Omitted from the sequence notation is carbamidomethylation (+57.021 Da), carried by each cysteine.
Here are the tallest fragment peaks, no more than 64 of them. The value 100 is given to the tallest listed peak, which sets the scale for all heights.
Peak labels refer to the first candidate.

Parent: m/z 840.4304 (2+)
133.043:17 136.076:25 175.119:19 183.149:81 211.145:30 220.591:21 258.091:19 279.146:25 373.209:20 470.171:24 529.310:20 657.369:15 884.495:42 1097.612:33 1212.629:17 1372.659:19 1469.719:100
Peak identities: 373.209 [y4], 529.310 [y5 +R], 657.369 [y6 +Q], 884.495 [y8 +NL], 1097.612 [y10 +NV], 1212.629 [y11 +D], 1372.659 [y12 +C], 1469.719 [y13 +P], 211.145 [b2 +LP], 183.149 [a2], 258.091 [int(PC)], 470.171 [int(PPCD)], 133.043 [C(cam) immonium]
Assignment: LPPCDNVNLQRPSGL (confidence 0.99)
Modified residues: only the fixed ones; Chemical formula: C71H118N22O23S; Calculated monoisotopic mass: 1678.8461 Da; Mass error: +0.1 ppm; Explained intensity: 83%; Bond coverage: 8 of 14; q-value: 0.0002; Protein match: Microfibril associated protein 5 (MFAP5, A0A3Q2HBM1); Position in protein: 261-275; Protein's organism: Equus caballus; Observed mass: 1678.846 Da; Residues the ladder does not order: L1-P2, N6-V7, N8-L9, P12-L15

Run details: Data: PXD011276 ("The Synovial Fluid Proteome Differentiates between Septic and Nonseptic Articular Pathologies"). In terms of species, the sample is from Equus caballus. Experimental condition: material: synovial fluid; health: osteochondrosis; extract: ProteoMiner low-abundance protein enrichment, on-bead tryptic digest. For digestion, trypsin was used. The mass spectrometer used for acquisition was Q Exactive.